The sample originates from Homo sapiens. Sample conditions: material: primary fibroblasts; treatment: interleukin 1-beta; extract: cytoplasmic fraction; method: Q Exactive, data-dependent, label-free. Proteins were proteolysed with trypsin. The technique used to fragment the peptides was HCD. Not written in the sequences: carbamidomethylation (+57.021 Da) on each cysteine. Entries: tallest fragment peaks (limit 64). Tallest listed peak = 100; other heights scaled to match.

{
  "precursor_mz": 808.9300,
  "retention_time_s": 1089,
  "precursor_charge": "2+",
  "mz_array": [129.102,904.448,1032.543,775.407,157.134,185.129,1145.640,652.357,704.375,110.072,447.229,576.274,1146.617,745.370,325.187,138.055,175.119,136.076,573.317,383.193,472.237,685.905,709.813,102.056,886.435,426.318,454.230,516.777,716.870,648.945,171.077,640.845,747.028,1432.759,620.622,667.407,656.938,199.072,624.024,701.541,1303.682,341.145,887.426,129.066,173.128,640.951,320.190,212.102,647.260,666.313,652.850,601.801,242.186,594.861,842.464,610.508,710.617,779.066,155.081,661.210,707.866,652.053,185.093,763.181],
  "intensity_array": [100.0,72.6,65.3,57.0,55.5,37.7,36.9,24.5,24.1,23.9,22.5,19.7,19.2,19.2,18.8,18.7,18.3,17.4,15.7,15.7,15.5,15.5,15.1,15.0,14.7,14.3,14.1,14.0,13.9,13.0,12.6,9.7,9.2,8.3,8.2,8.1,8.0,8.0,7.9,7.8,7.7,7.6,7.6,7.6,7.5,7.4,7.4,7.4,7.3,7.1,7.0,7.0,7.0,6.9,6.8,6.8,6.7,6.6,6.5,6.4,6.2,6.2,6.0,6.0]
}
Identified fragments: 904.448 -> y8; 1032.543 -> y9; 775.407 -> y7; 157.134 -> a2; 185.129 -> b2; 1145.640 -> y10; 652.357 -> y12^2+; 704.375 -> y6; 447.229 -> y4; 576.274 -> y5; 175.119 -> y1; 573.317 -> y10^2+; 383.193 -> b4-H2O; 472.237 -> b5; 102.056 -> E immonium; 886.435 -> y8-H2O; 454.230 -> b5-H2O; 516.777 -> y9^2+; 716.870 -> y13^2+; 1432.759 -> y13; 1303.682 -> y12; 887.426 -> y8-NH3; 242.186 -> int. LK; 842.464 -> b8; 707.866 -> y13-H2O^2+
Top candidate: ALESALKEAKENASR
Posterior probability: 0.90
Modified residues: none; Elemental formula: C67H117N21O25; Intensity explained: 55%; Bond coverage: 10 of 14; From protein: Kinesin-1 heavy chain (KIF5B, P33176); Species: Homo sapiens; Measured neutral mass: 1615.845 Da; Order not fixed by the main ion series: A1-L2, S4-A5, N12-S14